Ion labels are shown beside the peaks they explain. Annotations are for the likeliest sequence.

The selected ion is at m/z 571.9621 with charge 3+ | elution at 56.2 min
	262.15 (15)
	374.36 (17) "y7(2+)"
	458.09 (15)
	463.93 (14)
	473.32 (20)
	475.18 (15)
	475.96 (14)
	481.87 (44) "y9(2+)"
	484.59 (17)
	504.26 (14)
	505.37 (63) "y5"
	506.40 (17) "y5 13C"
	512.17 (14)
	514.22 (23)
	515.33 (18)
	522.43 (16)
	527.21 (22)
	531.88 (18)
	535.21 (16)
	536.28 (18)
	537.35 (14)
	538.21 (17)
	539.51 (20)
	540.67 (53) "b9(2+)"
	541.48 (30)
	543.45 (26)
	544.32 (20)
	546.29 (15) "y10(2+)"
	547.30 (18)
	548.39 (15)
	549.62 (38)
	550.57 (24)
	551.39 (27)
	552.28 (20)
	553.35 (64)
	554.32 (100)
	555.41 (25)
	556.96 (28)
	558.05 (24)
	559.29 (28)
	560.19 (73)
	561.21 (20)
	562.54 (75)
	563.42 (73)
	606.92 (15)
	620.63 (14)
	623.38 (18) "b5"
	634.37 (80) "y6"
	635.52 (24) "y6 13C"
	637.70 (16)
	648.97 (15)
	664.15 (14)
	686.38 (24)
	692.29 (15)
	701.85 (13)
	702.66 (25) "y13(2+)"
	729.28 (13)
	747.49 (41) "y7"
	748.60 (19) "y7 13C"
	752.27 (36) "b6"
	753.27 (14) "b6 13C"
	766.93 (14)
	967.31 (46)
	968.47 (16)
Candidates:
1. YFIQAESQLEGSTIK (99%)
PTMs: none
Formula: C77H120N18O26
Precursor error: +1.4 ppm
Cleavages seen: 6 of 14

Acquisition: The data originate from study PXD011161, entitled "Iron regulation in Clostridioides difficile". Derived from Clostridioides difficile 050-P50-2011. Experimental condition: material: cells (cytoplasmic proteome); genotype: wild type; treatment: low iron; dose: 0.2 µM iron; time: exponential growth phase; medium: Clostridium difficile minimal medium (CDMM). Digestion enzyme: trypsin. MS/MS on LTQ Orbitrap Elite, fragmentation by CID. MS2 resolution: low (0.5 m/z tolerance).